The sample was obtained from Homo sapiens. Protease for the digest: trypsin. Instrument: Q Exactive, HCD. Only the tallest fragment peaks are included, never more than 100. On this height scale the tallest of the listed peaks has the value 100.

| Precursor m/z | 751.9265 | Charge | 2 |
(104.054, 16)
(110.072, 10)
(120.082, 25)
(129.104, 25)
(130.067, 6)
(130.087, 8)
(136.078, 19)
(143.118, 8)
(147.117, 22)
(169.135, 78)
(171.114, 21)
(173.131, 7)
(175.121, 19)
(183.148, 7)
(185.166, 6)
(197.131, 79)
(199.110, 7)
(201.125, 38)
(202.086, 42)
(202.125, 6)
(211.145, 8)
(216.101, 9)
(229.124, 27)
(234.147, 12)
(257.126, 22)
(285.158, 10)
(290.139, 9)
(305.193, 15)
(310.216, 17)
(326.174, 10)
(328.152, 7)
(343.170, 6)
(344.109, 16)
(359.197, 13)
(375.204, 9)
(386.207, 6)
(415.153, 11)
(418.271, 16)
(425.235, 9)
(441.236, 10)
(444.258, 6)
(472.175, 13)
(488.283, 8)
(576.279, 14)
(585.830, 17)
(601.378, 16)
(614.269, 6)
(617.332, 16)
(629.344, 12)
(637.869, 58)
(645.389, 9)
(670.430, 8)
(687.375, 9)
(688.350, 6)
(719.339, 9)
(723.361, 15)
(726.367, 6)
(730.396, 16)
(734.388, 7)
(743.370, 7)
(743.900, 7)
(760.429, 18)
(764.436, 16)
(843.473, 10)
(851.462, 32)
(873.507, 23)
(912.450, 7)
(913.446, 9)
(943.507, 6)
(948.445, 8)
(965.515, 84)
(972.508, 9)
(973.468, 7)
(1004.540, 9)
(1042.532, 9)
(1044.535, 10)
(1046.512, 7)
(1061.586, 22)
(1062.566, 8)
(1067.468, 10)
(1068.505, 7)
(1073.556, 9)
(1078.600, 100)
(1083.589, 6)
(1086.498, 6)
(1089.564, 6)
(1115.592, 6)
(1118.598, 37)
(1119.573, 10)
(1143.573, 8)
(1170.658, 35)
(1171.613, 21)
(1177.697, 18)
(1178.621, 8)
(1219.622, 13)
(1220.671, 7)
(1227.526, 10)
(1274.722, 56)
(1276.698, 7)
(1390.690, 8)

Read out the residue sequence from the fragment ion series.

Precursor (2+) at m/z 751.9265: neutral mass 1501.838 Da.

y ions: C-terminus first, starting mass water plus a proton (19.018):
y1 175.121: +156.103 = R
y3 375.204: +200.083 = a gap that could be A + E
y4 488.283: +113.079 = L/I
y5 601.378: +113.095 = L/I
y6 764.436: +163.058 = Y
y7 851.462: +87.026 = S
y8 965.515: +114.053 = N
y9 1078.600: +113.085 = L/I
y11 1274.722: +196.122 = a gap that could be P + V
Interval from the last y ion to the full peptide (MH+): 228.12 = a gap that could be D + L/I, or E + V

The b series goes from the N-terminus, and its starting value is a proton (1.007):
b2 229.124: +228.117 = a gap that could be D + L/I, or E + V
b3 326.174: +97.050 = P
b4 425.235: +99.061 = V

Sequence with mass gaps: <gap 228.117>PVLNSYLL<gap 200.083>R. Any L could be I.

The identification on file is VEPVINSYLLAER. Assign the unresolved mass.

The gap of 228.117 is VE, calculated 228.111.
The gap of 200.083 is AE, calculated 200.080.
Peptide mass: 1501.814 Da (calculated).

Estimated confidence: 0.99
What each peak is: 1078.60 is y9, 965.52 is y8, 637.87 is y11^2, 1274.72 is y11, 201.13 is a2, 851.46 is y7, 229.12 is b2, 1061.59 is y9-NH3, 175.12 is y1, 136.08 is immonium Y, 310.22 is int. PVI, 601.38 is y5, 764.44 is y6, 629.34 is y11-NH3^2, 326.17 is b3, 425.24 is b4, 375.20 is y3, 488.28 is y4